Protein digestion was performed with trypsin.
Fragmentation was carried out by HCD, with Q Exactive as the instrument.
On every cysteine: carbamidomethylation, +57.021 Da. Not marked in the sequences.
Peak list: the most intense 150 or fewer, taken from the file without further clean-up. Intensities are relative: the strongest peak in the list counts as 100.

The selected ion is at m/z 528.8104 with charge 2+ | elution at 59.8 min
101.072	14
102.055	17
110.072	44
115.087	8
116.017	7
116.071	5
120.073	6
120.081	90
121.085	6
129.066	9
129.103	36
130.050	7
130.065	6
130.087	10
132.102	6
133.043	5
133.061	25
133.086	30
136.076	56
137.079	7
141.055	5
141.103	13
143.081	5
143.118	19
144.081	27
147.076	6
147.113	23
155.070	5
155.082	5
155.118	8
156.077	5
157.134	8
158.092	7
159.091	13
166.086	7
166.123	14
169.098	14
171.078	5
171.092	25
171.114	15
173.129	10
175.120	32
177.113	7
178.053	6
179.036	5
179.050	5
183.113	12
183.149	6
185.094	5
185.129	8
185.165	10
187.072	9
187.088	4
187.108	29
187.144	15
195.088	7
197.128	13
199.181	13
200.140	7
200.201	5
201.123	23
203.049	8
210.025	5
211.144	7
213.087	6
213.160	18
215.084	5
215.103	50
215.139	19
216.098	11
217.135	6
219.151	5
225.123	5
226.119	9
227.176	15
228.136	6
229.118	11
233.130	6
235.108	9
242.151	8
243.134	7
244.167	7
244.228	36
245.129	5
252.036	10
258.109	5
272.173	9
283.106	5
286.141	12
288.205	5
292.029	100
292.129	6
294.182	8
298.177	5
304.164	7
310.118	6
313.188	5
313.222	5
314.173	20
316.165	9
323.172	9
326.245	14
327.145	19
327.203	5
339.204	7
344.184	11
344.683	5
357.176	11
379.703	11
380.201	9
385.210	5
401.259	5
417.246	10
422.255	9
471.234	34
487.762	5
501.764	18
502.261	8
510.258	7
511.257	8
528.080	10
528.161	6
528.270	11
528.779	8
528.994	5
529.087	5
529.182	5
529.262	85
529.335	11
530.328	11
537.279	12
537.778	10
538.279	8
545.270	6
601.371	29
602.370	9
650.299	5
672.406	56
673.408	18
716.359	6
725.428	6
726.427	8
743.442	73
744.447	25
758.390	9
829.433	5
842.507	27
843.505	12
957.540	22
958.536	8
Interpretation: VDVAAALLER
How sure: very strong, 99%
Share of listed intensity explained: 25%
Bond coverage: 8 of 9
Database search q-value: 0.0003
Observed mass: 1055.606 Da
Order not fixed by the main ion series: A6-L7
What each peak is:
  175.120 y1
  304.164 y2
  417.246 y3
  601.371 y5
  672.406 y6
  743.442 y7
  842.507 y8
  957.540 y9
  215.103 b2
  314.173 b3
  385.210 b4
  158.092 y1-NH3
  725.428 y7-H2O
  726.427 y7-NH3
  187.108 a2
  242.151 internal-VAA
  286.141 internal-DVA
  313.188 internal-VAAA
  327.203 internal-AAAL
  357.176 internal-DVAA
  102.055 imm E
  602.370 y5 M+1
  673.408 y6 M+1
  744.447 y7 M+1
  843.505 y8 M+1
  958.536 y9 M+1